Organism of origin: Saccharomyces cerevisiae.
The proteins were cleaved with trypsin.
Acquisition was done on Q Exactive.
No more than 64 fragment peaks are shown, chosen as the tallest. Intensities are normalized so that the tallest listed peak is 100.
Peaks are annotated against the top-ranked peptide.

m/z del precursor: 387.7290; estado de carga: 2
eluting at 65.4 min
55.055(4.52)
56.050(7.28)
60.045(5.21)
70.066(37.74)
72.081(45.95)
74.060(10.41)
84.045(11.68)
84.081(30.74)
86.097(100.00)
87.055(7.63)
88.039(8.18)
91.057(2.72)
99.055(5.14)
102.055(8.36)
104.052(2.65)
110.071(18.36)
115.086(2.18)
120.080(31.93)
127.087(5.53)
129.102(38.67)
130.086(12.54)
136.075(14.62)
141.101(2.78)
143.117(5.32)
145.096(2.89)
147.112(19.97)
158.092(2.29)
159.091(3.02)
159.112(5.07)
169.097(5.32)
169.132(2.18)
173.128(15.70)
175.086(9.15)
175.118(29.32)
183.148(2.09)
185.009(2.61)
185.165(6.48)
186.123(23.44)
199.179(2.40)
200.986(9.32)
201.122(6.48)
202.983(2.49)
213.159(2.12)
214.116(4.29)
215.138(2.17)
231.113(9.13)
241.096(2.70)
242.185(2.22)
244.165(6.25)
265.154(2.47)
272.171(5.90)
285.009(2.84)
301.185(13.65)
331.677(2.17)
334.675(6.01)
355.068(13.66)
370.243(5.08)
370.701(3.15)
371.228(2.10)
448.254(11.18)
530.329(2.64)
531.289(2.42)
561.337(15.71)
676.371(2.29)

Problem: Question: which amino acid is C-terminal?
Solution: K, lysine.

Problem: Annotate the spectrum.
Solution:
m/z 147.112: y1
m/z 244.165: y2
m/z 301.185: y3
m/z 448.254: y4
m/z 561.337: y5
m/z 214.116: b2
m/z 531.289: b5
m/z 129.102: y1-H2O
m/z 130.086: y1-NH3
m/z 87.055: a1
m/z 186.123: a2
m/z 185.165: internal VI-CO
m/z 213.159: internal VI
m/z 70.066: immonium P
m/z 72.081: immonium V
m/z 84.081: immonium K-NH3
m/z 86.097: immonium L/I
m/z 120.080: immonium F

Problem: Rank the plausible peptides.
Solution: NVIFGPK 0.98

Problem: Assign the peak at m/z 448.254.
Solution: The m/z 448.254 peak is y4, meaning the last 4 residues (FGPK), charge 1+.

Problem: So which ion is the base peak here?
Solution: m/z 86.097 is labelled immonium L/I, which refers to the immonium ion of leucine or isoleucine.